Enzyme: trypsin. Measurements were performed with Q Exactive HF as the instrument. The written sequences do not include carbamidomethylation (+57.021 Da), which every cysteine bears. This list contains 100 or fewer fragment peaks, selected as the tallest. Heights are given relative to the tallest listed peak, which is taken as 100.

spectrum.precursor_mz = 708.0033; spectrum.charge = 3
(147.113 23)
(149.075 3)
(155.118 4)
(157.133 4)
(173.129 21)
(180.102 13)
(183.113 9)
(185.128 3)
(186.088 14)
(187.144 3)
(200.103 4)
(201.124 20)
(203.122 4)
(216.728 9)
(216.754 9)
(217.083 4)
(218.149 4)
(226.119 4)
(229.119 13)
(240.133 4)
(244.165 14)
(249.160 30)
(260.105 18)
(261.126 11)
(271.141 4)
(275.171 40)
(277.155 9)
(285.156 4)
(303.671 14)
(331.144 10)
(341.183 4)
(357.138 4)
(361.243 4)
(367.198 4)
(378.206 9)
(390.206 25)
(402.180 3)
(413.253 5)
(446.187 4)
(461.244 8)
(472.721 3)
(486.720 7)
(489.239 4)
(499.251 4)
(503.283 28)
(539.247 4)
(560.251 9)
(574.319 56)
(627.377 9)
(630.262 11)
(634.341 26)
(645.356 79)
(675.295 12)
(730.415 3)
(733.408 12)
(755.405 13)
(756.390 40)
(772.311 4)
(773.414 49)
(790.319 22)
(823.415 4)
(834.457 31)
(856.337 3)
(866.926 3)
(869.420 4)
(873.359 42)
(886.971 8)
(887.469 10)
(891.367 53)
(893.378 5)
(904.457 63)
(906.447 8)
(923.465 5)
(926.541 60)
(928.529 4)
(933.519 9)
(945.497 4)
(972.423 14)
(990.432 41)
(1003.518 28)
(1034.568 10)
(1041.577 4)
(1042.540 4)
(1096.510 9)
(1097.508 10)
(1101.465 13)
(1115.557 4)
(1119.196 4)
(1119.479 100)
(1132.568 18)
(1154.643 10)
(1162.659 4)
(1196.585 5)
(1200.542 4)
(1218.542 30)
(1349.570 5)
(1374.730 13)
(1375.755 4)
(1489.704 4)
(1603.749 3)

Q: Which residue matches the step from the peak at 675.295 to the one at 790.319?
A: The residue matching the gap of 115.024 is aspartate (D), residue mass 115.027.

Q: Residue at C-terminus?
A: Lysine [K].

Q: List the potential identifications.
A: KSENTDDTVEVMQAALDGAK
Conf.: secure, 99%

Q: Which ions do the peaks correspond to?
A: 1119.479: b10 | 645.356: y7 | 904.457: y9 | 574.319: y6 | 891.367: b8 | 773.414: y8 | 873.359: b8-H2O | 990.432: b9 | 275.171: y3 | 756.390: y8-NH3 | 1218.542: b11 | 503.283: y5 | 1003.518: y10 | 147.113: y1 | 790.319: b7 | 201.124: y2-NH3 | 1132.568: y11 | 260.105: MQ internal | 972.423: b9-H2O | 1101.465: b10-H2O | 755.405: y8-H2O | 229.119: VE internal | 675.295: b6 | 331.144: MQA internal | 378.206: y8-H2O^2 | 560.251: b10^2 | 486.720: b9-H2O^2 | 1349.570: b12 | 157.133: AL-CO internal | 446.187: b8^2 | 1200.542: b11-H2O | 271.141: QAA internal | 218.149: y2 | 217.083: SE internal | 772.311: b7-H2O | 200.103: QA internal | 402.180: MQAA internal | 185.128: AL internal

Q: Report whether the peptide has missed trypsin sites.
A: Missed after K1; count 1.

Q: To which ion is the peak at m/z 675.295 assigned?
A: The signal at m/z 675.295 is annotated b6: the first 6 residues (KSENTD), charge 1+.